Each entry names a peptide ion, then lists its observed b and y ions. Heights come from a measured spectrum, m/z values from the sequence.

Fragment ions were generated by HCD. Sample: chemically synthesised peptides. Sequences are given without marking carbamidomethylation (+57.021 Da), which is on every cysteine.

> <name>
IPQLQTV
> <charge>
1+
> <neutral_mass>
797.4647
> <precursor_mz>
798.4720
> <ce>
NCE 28
           mz  norm. int. %    annotation
      580.345           100            b5
      219.134            75            y2
      339.203            75            b3
      685.388            62            y6
      681.393            58            b6
      452.287            50            b4
      211.144            12            b2
      347.193             8            y3
//

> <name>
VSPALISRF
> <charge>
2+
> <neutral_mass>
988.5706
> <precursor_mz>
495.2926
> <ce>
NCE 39
           mz  norm. int. %    annotation
      706.425           100            y6
      635.388            80            y5
      803.477            47            y7
      522.303            44            y4
      409.219            19            y3
      187.108            15            b2
      402.242            11         y7^2+
      890.509             7            y8
      322.187             6            y2
//

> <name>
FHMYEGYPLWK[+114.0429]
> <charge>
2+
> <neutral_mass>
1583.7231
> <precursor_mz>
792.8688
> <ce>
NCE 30
           mz  norm. int. %    annotation
      447.235           100            y2
      657.372            99            y4
      261.156            98            y1
      285.135            78            b2
      928.366            78            b7
     1138.503            46            b9
      416.175            33            b3
      765.302            25            b6
     1324.582            15           b10
     1025.419            13            b8
      708.281            12            b5
      579.238             9            b4
//

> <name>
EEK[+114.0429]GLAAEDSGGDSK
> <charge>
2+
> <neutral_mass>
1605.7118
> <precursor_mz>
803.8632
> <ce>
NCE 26
           mz  norm. int. %    annotation
      936.391           100           y10
     1106.496            76           y12
      674.821            61        y13^2+
      865.353            57            y9
      501.230            37            b3
      794.316            29            y8
      665.274            22            y7
     1049.475            21           y11
      550.247            19            y6
      234.145            15            y2
      671.336            15            b5
      742.373            12            b6
      463.215             9            y5
     1057.480             9            b9
//

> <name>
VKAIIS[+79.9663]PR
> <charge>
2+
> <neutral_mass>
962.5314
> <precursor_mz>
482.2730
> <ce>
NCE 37
           mz  norm. int. %    annotation
      272.172           100            y2
      175.119            35            y1
      736.375            23            y6
      228.171            22            b2
      299.208            13            b3
      665.338             8            y5
      432.739             6         y7^2+
      439.170             4            y3
//

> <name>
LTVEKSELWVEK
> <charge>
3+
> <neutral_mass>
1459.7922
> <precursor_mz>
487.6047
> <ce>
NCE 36
           mz  norm. int. %    annotation
      890.462           100            y7
      147.113            84            y1
      561.303            55            y4
      276.155            54            y2
      375.224            49            y3
      215.139            41            b2
     1147.599            40            y9
     1018.557            37            y8
      674.387            32            y5
      509.782            25         y8^2+
      803.430            23            y6
      787.420             9            b7
//

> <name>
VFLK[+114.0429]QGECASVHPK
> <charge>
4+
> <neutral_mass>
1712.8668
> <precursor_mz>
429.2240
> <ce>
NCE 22
           mz  norm. int. %    annotation
      489.917           100        y12^3+
      538.940            60        y13^3+
      567.325            57            y5
      247.144            51            b2
      492.732            46         y9^2+
      399.700            44         y7^2+
      638.362            39            y6
      677.830            29        y11^2+
      244.166            28            y2
      452.223            22        y11^3+
      556.761            22        y10^2+
      798.393            21            y7
      147.113            13            y1
      480.293            12            y4
      490.910            12        b12^3+
      381.224            11            y3
      301.687             8         b4^2+
      360.228             8            b3
      319.685             6         y6^2+
      464.221             6         y8^2+
      284.166             5         y5^2+
      365.716             5         b5^2+
      602.366             5            b4
      734.372             5        y12^2+
      371.510             4        y10^3+
      191.116             2         y3^2+
      328.824             2         y9^3+
      458.748             2         b7^2+
      787.446             2            b6
      309.817             1         y8^3+
//

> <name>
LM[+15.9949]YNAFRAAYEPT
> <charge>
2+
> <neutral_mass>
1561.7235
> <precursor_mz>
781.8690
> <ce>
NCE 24
           mz  norm. int. %    annotation
      217.118           100            y2
     1346.620            29           b11
      261.127            14            b2
     1302.611             8           y11
      673.814             7        b11^2+
     1217.577             7           b10
      120.066             5            y1
      346.161             5            y3
      527.761             4         b9^2+
      609.292             4        b10^2+
     1054.514             4            b9
      424.190             2            b3
      722.340             2        b12^2+
      807.400             2            y7
      954.468             2            y8
     1025.505             2            y9
     1139.548             2           y10
      492.242             1         b8^2+
      912.440             1            b7
//

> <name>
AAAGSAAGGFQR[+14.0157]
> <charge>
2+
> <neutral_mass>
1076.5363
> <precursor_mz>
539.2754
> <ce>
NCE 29
           mz  norm. int. %    annotation
      578.305           100            y5
      649.342            99            y6
      720.379            56            y7
      864.432            52            y9
      143.081            35            b2
      807.411            34            y8
      935.469            27           y10
      521.283            20            y4
      358.172            17            b5
      214.119            15            b3
      429.209            11            b6
      189.135             9            y1
      271.140             8            b4
      468.238             7        y10^2+
      464.262             4            y3
      500.246             4            b7
      317.193             3            y2
      325.174             1         y6^2+
      360.693             1         y7^2+
      404.209             1         y8^2+
      432.720             1         y9^2+
//

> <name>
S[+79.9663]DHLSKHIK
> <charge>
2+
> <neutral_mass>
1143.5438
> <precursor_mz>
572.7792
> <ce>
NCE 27
           mz  norm. int. %    annotation
      431.767           100         y7^2+
      147.113            32            y1
      612.383            30            y5
      725.467            29            y6
      260.197            22            y2
      489.280            22         y8^2+
      499.726            22         b8^2+
      998.445            21            b8
      397.256            20            y3
      420.091            11            b3
      533.176             9            b4
      525.351             8            y4
      748.303             4            b6
//

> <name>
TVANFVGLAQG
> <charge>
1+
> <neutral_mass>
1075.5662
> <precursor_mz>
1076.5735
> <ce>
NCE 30
           mz  norm. int. %    annotation
      533.272           100            b5
      386.203            47            b4
      632.340            43            b6
      201.123            39            b2
      204.098            32            y2
      802.446            32            b8
      275.135            29            y3
      272.160            26            b3
//

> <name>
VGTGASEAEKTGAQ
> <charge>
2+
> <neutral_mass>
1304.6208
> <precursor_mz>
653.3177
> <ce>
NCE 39
           mz  norm. int. %    annotation
      147.076           100            y1
      504.278            77            y5
      704.357            70            y7
      157.097            59            b2
      633.320            39            y6
      920.432            29            y9
      258.145            28            b3
      376.183            26            y4
      218.114            21            y2
      833.400            14            y8
     1048.491            13           y11
      991.469            12           y10
//

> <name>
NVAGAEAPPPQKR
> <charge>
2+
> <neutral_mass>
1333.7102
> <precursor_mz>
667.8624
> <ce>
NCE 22
           mz  norm. int. %    annotation
      722.431           100            y6
      561.307            44        y11^2+
      613.294            38            b7
      793.468            24            y7
      542.257            16            b6
      922.510            16            y8
      214.119            15            b2
     1050.569            14           y10
     1121.606            13           y11
      413.214            10            b5
      285.156             9            b3
      525.788             8        y10^2+
      625.378             5            y5
      993.548             5            y9
      175.119             4            y1
      342.177             4            b4
      303.214             3            y2
      710.347             3            b8
     1160.606             3           b12
//